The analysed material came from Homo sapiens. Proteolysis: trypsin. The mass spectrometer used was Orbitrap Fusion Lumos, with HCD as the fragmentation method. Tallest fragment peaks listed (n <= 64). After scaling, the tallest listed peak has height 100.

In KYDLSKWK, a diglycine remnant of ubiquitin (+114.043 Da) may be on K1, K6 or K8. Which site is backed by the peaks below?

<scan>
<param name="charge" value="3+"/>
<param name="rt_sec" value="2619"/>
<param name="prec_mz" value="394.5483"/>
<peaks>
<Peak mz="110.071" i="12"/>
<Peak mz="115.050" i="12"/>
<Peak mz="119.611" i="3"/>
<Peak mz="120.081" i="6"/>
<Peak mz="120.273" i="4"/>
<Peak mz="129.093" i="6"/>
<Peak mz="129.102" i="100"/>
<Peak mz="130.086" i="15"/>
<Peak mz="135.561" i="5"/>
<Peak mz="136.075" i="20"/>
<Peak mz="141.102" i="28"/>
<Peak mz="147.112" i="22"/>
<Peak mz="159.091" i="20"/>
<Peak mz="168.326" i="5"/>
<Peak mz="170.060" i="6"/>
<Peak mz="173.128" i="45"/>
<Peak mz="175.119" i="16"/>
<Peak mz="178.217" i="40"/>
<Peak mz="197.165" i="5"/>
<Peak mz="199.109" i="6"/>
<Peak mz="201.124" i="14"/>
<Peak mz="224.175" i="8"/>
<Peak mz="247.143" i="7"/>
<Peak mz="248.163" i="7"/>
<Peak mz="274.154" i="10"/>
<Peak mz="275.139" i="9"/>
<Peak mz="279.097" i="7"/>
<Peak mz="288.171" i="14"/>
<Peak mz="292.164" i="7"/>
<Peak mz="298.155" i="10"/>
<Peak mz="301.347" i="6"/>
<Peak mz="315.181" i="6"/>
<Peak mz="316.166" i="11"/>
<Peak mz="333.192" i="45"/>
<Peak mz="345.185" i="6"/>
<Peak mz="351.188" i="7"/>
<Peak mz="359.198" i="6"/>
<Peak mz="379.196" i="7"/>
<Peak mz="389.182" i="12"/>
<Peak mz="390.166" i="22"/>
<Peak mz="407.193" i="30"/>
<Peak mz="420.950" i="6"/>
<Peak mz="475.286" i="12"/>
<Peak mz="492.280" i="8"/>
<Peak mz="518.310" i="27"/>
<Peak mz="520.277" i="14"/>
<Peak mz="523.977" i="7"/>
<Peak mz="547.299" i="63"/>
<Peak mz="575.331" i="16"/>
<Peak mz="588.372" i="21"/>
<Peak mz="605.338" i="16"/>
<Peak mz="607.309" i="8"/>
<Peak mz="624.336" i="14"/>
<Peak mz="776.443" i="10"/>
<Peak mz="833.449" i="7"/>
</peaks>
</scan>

Site: K6. Peptide: KYDLSK[GG]WK. Looking at y1 at 147.112 and y2 at 333.192, the match is with K6, not with K8. Evidence: b3 at 407.193, b4 at 520.277 and y3 at 575.331. Fits K6. Does not fit K1.

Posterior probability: 99%
Fragment annotation: y1-H2O = 129.102; y1-NH3 = 130.086; imm Y = 136.075; y1 = 147.112; imm W = 159.091; b2-H2O = 274.154; b2-NH3 = 275.139; y3 2+ = 288.171; b2 = 292.164; y2-H2O = 315.181; y2-NH3 = 316.166; y2 = 333.192; a3 = 379.196; b3-H2O = 389.182; b3-NH3 = 390.166; b3 = 407.193; a4 = 492.280; b4 = 520.277; y3 = 575.331; b5 = 607.309